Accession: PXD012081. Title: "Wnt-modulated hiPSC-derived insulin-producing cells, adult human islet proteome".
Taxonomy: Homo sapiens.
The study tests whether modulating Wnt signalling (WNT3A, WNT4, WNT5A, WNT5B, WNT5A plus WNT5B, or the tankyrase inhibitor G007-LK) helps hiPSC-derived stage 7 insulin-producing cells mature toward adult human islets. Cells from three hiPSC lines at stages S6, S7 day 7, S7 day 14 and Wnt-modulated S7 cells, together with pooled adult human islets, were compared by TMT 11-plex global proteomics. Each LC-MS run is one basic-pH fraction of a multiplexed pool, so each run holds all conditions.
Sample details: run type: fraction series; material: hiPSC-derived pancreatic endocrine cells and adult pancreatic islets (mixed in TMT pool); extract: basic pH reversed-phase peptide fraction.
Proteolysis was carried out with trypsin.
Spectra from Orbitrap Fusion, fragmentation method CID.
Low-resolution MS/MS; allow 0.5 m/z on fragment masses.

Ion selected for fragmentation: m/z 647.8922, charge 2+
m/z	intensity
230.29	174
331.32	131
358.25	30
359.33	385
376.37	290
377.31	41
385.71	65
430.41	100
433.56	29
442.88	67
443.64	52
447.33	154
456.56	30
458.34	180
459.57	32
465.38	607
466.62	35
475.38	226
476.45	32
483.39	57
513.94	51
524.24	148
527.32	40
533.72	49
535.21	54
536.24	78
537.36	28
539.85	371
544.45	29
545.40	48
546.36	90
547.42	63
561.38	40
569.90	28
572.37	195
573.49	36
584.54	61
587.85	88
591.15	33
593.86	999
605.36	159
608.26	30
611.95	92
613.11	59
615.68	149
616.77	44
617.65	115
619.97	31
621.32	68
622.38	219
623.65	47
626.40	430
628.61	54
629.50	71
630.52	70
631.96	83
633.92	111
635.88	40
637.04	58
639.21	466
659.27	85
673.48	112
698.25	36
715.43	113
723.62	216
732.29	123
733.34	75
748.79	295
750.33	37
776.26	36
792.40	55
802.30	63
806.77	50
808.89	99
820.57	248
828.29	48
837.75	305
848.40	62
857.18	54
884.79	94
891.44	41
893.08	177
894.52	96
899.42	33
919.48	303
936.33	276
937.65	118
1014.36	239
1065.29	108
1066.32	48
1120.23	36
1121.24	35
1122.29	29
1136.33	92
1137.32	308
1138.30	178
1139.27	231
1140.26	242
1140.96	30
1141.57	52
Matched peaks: y1 +K[TMT6plex] at 376.37 | y2 +V at 475.38 | y3 +F at 622.38 | y4 +T at 723.62 | y5 +N at 837.75 | b1 +[TMT6plex]-E at 359.33 | b2 +V at 458.34 | b3 +N at 572.37 | b4 +T at 673.48 | b5 +F at 820.57 | b6 +V at 919.48 | y3-NH3 at 605.36 | a1 at 331.32 | a2 at 430.41 | a3 at 544.45 | precursor-H2O 2+ at 639.21 | y1 isotope at 377.31 | y2 isotope at 476.45 | b3 isotope at 573.49
Candidate sequences:
1. [TMT6plex]-EVNTFVK[TMT6plex] (99%)
PTMs: a TMT 6/10/11-plex tag on the N-terminus and a TMT 6/10/11-plex tag on K7
Monoisotopic mass: 1293.7698 Da
Share of listed intensity explained: 29%
Bonds covered: 6 of 6
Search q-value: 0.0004
Protein: Deoxyguanosine kinase, mitochondrial (DGUOK, Q16854)
Protein positions: 269-275
Protein's organism: Homo sapiens
Neutral mass: 1293.770 Da
Order not shown by the fragments: none